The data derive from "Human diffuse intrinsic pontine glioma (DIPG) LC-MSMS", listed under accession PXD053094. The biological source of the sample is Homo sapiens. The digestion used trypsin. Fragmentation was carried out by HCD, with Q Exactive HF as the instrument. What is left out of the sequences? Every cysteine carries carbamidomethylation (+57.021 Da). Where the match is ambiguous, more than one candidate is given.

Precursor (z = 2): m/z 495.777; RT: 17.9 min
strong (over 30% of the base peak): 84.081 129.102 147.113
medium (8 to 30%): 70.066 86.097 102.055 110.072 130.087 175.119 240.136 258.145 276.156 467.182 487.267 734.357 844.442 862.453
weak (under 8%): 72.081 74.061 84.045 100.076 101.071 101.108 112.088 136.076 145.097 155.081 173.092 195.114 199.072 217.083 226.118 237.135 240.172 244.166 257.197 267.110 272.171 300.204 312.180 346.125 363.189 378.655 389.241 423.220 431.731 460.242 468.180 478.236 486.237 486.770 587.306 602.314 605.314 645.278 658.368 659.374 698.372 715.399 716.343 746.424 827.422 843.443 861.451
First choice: KKESEIEK (near certain, 99%)
PTMs: none
Formula: C42H75N11O16
Theoretical neutral mass: 989.5393 Da
Share of listed intensity explained: 75%
Backbone bonds with an ion: 6 of 7
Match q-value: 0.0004
Source protein: ESF1 homolog (ESF1, Q9H501)
Protein's organism: Homo sapiens
Measured neutral mass: 989.539 Da
Ion assignments: {"147.113": "y1", "276.156": "y2", "389.241": "y3", "605.314": "y5", "734.357": "y6", "862.453": "y7", "431.731": "y7++", "257.197": "b2", "602.314": "b5", "715.399": "b6", "844.442": "b7", "129.102": "y1-H2O", "130.087": "y1-NH3", "258.145": "y2-H2O", "587.306": "y5-H2O", "716.343": "y6-H2O", "423.220": "y7-NH3++", "240.172": "b2-NH3", "698.372": "b6-NH3", "827.422": "b7-NH3", "101.108": "a1", "486.770": "prec-H2O++", "487.267": "prec-NH3++", "346.125": "internal-ESE", "84.045": "imm E-H2O", "84.081": "imm K-NH3", "86.097": "imm L/I", "102.055": "imm E"}